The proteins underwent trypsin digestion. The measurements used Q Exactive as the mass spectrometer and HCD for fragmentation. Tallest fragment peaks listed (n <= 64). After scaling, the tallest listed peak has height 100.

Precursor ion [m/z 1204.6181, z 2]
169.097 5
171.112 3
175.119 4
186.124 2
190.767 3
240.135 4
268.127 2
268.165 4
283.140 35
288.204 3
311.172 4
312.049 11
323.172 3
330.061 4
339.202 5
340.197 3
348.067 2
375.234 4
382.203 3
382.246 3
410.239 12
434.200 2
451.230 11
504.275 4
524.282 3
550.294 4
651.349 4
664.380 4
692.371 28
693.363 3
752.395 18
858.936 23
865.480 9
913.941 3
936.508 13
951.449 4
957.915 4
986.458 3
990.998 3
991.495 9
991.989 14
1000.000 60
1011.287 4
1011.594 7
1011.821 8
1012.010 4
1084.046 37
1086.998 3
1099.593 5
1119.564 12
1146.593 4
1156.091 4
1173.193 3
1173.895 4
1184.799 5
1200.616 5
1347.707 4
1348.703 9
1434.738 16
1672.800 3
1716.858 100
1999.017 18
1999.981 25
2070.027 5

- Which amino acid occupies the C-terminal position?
  Arginine (R)

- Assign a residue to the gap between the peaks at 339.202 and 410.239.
  With a residue mass of 71.037, alanine (A) matches the gap of 71.037.

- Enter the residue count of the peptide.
  23 residues long.

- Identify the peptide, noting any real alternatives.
  VAAPAPGQPGQSFTYALTFESLR
Confidence: 0.99

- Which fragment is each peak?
  1716.858  y15
1000.000  y18²⁺
1084.046  y20²⁺
283.140  int(PGQ)
692.371  b8
858.936  y15²⁺
1999.017  y18
752.395  y6
1434.738  y12
991.989  y18-NH3²⁺ isotope
936.508  y8
410.239  b5
1119.564  y21²⁺
451.230  int(PAPGQ)
991.495  y18-NH3²⁺
865.480  y7
1200.616  y10
339.202  b4
2070.027  y19
169.097  int(AP)
1099.593  y9
1347.707  y11
651.349  y5
311.172  int(AAPA)
375.234  y3
664.380  a8
504.275  y4
175.119  y1
240.135  int(AAP)
171.112  b2
323.172  int(PAPG)
990.998  y18-H2O²⁺
382.246  a5
288.204  y2

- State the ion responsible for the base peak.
  m/z 1716.858 is assigned as y15, that is, the last 15 residues (PGQSFTYALTFESLR), charge 1+.

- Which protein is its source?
  ABC transporter, periplasmic component (CCNA_02275, A0A0H3C9E9), residues 239 to 261.